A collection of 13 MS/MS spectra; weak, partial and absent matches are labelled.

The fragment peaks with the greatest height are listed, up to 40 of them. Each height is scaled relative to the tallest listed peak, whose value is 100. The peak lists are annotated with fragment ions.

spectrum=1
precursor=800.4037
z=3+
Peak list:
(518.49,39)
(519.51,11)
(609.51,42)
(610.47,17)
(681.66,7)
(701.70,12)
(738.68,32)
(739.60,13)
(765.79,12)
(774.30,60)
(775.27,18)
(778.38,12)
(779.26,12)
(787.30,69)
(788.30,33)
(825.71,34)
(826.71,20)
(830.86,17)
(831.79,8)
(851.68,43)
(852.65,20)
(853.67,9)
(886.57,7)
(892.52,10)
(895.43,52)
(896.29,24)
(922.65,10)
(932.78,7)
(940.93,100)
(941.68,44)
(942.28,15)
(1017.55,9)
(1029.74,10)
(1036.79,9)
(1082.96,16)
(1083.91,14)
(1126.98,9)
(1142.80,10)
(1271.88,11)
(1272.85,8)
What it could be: unassigned

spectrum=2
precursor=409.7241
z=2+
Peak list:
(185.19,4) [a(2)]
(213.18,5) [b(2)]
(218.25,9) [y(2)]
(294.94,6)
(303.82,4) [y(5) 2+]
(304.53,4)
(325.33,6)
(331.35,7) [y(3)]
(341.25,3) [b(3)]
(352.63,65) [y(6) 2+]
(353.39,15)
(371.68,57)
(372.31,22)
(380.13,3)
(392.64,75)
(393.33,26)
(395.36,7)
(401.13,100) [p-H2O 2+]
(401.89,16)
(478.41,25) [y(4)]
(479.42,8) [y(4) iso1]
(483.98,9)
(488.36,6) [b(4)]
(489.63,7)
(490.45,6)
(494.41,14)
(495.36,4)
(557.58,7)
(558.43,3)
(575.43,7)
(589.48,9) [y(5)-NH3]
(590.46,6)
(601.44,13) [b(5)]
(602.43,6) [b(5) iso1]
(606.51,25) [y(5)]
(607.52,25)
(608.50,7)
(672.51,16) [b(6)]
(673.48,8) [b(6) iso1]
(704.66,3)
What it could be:
* DPQFLAK: high
Monoisotopic mass: 817.4334 Da | Cleavages seen: 6 of 6 | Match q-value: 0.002 | Species: Selaginella moellendorffii

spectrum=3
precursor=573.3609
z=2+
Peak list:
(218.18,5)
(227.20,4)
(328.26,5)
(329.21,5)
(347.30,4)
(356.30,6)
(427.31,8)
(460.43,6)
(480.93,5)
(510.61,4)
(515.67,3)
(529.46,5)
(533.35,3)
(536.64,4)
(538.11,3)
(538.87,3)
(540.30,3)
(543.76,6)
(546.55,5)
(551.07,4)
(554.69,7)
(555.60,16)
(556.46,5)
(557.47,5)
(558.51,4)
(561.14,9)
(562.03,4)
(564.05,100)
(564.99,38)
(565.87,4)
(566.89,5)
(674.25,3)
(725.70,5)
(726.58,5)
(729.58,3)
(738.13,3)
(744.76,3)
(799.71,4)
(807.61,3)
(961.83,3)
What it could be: none found

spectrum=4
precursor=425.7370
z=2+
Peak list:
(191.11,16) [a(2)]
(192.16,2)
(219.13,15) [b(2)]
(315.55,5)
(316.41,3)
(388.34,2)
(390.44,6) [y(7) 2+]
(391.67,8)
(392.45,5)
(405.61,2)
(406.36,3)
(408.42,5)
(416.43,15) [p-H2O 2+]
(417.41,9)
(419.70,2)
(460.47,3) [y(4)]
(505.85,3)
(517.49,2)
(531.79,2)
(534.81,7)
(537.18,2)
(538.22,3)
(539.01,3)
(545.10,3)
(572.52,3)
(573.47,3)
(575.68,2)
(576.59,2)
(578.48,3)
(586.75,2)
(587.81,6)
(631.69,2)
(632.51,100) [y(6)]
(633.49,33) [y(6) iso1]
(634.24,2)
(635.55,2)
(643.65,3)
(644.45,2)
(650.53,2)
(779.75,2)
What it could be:
* AFGDISLK: low

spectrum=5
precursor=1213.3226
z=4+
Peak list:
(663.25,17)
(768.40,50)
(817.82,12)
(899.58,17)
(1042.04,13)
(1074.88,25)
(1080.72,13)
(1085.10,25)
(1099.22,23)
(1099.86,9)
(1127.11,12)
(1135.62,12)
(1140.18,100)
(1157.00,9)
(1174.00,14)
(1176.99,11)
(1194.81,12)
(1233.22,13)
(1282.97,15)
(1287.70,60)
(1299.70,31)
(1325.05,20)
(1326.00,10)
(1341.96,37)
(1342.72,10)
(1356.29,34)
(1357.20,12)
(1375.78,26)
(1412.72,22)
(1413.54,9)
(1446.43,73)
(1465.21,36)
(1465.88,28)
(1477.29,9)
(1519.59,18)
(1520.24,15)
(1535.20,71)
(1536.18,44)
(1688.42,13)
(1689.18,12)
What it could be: no reliable match

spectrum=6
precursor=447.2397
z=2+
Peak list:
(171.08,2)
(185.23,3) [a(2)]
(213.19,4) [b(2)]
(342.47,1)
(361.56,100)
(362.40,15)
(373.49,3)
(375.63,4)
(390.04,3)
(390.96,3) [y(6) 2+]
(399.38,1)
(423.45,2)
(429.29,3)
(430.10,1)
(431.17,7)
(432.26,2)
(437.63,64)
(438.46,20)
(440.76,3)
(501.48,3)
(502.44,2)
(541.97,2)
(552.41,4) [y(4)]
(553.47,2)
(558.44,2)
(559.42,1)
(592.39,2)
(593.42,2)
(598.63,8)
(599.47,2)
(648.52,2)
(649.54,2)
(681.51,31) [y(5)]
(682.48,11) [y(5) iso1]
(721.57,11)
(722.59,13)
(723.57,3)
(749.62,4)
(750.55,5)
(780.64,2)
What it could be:
* LVEEFTR: low

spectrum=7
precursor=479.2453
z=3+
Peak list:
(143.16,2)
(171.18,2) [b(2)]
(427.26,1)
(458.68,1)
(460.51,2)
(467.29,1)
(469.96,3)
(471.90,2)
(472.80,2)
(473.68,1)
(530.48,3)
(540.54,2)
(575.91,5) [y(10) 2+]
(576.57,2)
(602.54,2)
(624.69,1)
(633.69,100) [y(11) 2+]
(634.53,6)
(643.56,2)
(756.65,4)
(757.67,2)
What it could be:
* GLDADFLVFSSHK: high
Monoisotopic mass: 1434.7143 Da | Cleavages seen: 2 of 12 | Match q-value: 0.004

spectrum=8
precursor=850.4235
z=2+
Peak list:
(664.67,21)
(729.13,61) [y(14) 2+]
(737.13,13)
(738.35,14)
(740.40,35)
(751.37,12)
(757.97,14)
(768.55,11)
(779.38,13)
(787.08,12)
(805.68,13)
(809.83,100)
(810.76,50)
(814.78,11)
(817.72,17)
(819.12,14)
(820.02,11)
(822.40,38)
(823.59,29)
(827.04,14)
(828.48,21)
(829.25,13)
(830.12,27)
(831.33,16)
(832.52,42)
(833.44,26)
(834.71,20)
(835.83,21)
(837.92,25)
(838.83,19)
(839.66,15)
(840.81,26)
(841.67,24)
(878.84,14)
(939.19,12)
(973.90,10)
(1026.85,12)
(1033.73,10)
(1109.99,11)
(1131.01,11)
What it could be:
* NEPEGFLANVTNPAAR: very low

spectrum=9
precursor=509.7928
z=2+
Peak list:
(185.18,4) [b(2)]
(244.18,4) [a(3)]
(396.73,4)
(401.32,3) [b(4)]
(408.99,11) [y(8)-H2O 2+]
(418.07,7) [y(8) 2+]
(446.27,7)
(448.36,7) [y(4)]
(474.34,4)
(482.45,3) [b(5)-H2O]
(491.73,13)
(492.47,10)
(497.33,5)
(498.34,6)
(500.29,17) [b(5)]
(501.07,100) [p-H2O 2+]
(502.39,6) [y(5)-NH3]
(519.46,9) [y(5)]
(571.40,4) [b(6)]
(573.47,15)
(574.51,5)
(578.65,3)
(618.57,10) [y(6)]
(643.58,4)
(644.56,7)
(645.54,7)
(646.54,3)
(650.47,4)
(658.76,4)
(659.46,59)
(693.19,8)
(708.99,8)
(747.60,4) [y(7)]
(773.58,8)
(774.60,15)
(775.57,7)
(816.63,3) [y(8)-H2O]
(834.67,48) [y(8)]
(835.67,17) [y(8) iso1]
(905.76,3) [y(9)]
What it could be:
* LASEVASTLK: very high
Monoisotopic mass: 1017.5706 Da | Cleavages seen: 6 of 9 | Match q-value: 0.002

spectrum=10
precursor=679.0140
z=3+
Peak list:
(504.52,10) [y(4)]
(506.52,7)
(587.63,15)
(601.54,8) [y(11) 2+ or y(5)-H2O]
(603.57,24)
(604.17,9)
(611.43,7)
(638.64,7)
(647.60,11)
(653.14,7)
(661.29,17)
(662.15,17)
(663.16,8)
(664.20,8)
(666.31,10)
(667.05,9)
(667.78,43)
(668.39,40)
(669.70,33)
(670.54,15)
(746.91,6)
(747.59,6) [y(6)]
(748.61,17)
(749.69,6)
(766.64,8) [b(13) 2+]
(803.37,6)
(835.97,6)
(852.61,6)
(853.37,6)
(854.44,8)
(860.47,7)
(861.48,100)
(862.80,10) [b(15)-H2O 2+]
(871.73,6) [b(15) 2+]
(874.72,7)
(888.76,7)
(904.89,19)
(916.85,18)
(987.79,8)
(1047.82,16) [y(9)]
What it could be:
* WQDIKYPGSVNQDPIFK: moderate

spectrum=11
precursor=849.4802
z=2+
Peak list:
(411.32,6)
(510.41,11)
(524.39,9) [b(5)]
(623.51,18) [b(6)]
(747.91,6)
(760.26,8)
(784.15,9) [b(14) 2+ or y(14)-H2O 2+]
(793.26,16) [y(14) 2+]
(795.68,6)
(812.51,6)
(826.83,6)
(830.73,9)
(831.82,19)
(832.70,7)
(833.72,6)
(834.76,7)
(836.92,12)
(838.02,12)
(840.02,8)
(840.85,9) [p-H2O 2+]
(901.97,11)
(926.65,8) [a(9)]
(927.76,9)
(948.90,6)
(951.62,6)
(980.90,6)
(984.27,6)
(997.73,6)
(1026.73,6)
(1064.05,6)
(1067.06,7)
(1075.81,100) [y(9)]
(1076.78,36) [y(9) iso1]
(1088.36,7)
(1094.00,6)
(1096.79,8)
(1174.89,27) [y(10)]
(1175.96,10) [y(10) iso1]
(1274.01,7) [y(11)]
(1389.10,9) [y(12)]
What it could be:
* IPVDVVPSFDVLERL: moderate

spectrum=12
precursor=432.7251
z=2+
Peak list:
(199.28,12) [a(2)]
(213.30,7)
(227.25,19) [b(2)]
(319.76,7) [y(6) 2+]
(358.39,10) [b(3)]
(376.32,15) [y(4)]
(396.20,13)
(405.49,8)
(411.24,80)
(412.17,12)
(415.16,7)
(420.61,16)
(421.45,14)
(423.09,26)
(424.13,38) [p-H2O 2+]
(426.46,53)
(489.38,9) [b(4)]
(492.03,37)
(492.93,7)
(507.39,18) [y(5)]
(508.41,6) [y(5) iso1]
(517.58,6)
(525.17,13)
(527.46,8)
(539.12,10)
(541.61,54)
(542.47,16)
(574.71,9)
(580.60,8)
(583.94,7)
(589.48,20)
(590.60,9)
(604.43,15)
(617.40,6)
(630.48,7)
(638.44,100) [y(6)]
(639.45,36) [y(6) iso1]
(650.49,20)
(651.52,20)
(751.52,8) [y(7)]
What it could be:
* ILMMGGSR: very low
* LIDFDNK: very low

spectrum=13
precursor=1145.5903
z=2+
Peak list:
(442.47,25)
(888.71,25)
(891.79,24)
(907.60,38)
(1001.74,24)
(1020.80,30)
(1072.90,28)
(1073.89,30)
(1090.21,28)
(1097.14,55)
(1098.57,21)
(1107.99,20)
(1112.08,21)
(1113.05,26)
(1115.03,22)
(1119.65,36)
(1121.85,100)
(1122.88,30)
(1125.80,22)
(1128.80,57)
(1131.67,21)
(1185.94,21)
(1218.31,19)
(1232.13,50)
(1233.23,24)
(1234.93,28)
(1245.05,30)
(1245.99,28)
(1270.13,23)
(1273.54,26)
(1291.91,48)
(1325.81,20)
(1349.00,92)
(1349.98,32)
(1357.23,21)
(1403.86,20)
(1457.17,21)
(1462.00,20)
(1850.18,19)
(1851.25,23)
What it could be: no peptide assigned

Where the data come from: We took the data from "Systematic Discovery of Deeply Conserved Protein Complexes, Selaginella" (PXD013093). The sample under study is from Selaginella moellendorffii. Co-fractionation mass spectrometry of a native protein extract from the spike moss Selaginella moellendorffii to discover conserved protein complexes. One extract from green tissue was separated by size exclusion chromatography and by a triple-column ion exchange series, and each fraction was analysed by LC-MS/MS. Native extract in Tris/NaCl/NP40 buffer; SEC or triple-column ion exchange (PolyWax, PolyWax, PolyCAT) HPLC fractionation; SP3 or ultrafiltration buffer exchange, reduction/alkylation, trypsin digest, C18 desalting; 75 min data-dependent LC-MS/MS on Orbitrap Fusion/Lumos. Digestion: trypsin. Acquired on Orbitrap Fusion Lumos. Expect fragment mass errors of up to 0.5 m/z.